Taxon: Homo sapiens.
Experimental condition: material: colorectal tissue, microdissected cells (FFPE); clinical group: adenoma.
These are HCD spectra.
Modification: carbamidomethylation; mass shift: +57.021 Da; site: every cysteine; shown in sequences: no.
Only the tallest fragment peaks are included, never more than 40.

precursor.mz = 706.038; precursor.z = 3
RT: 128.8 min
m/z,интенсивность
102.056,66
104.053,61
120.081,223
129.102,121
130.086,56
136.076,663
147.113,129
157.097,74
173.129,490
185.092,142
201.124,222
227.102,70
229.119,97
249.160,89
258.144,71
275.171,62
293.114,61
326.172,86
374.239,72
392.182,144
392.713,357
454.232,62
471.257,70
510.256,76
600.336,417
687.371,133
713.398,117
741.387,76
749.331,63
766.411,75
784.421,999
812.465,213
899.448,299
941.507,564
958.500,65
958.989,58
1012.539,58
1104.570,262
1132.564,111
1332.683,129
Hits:
- SIEGRVAVEYLDPSPEVQK - secure
Modified residues: none | Calculated monoisotopic mass: 2115.0848 Da | Share of listed intensity explained: 91% | Taxon: Homo sapiens | Precursor neutral mass: 2115.092 Da | Residues the ladder does not order: S1-I2, E3-A7, P15-E16
Explained peaks:
102.056	immonium E
129.102	y1-H2O
130.086	y1-NH3
136.076	immonium Y
147.113	y1
157.097	PS-CO internal
173.129	a2
185.092	PS internal
201.124	b2
227.102	PE internal
229.119	VE internal
258.144	y2-NH3
275.171	y2
293.114	EY internal
326.172	LDP internal
374.239	y3
392.182	VEY internal
392.713	y7(2+)
454.232	PEVQ internal
471.257	b9(2+)
510.256	PSPEV internal
600.336	y5
687.371	y6
713.398	b7
766.411	y7-H2O
784.421	y7
812.465	b8
899.448	y8
941.507	b9
958.500	y17(2+)
1012.539	y9
1104.570	b10
1332.683	b12